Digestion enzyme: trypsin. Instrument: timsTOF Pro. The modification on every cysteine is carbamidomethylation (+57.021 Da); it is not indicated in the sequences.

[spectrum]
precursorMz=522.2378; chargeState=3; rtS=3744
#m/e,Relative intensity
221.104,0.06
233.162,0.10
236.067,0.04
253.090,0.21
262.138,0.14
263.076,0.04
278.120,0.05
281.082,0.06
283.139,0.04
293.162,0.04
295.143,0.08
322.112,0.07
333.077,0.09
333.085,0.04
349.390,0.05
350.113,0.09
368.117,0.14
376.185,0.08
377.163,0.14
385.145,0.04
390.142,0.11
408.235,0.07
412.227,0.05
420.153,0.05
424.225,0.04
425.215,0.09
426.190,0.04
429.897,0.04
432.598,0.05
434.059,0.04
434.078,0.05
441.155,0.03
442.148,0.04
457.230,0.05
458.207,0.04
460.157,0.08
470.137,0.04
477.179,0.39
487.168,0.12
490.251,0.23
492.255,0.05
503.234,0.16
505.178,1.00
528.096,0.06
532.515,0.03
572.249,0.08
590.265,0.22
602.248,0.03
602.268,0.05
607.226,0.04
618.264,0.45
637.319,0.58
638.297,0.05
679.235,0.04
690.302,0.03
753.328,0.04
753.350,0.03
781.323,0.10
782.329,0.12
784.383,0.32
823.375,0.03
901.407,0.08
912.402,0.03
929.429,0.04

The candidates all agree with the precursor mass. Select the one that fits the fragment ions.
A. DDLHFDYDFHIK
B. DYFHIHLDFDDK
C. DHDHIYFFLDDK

C, i.e. DHDHIYFFLDDK.

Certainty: 0.99
Peaks accounted for: {"b4": 505.178, "y5": 637.319, "b5": 618.264, "a4": 477.179, "y6": 784.383, "y4": 490.251, "a5": 590.265, "b2": 253.090, "internal HDHI": 503.234, "y3": 377.163, "b3": 368.117, "y2": 262.138, "b4-H2O": 487.168, "b6": 781.323, "b3-H2O": 350.113, "internal FLD": 376.185, "internal FF": 295.143, "a6": 753.328, "internal YFF": 458.207, "y7-H2O": 929.429}